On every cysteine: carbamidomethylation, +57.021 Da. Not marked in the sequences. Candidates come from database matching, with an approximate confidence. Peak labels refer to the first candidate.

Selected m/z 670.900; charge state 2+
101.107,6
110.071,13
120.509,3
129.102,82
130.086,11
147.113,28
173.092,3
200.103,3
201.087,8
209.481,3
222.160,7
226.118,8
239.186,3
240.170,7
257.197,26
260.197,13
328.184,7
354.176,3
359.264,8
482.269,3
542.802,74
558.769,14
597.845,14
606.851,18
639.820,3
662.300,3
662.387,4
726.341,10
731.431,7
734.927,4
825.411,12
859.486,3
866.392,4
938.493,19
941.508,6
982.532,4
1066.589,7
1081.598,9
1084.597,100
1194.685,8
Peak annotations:
ion	m/z
a1	101.107
y1-H2O	129.102
y1-NH3	130.086
y1	147.113
int. PQ	226.118
b2-H2O	239.186
b2-NH3	240.170
b2	257.197
y2	260.197
int. DVL	328.184
int. PQQ	354.176
y3	359.264
int. KPQQ	482.269
y9^2+	542.802
b10^2+	597.845
y10^2+	606.851
parent-NH3^2+	662.387
int. PQQKED	726.341
y6	731.431
y7	859.486
b8	982.532
y9-H2O	1066.589
b9	1081.598
y9	1084.597
b10	1194.685
Call: KKPQQKEDVLK, probability 99%
Mods: none
Intensity explained: 82%
Bond coverage: 7 of 10
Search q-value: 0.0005
Protein: Dystrophin (DMD, P11532)
Residues: 1708-1718
Observed mass: 1339.785 Da
Residues the ladder does not order: P3-Q4, K6-D8

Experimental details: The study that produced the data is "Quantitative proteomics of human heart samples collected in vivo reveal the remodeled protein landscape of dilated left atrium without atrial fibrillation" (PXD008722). This sample is of Homo sapiens origin. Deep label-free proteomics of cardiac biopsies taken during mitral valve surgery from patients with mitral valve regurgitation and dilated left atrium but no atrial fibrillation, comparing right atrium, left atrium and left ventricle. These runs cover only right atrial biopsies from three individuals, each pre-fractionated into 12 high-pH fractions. The peptides result from digestion with trypsin. The peptide ions were fragmented by HCD; the mass spectrometer was Q Exactive.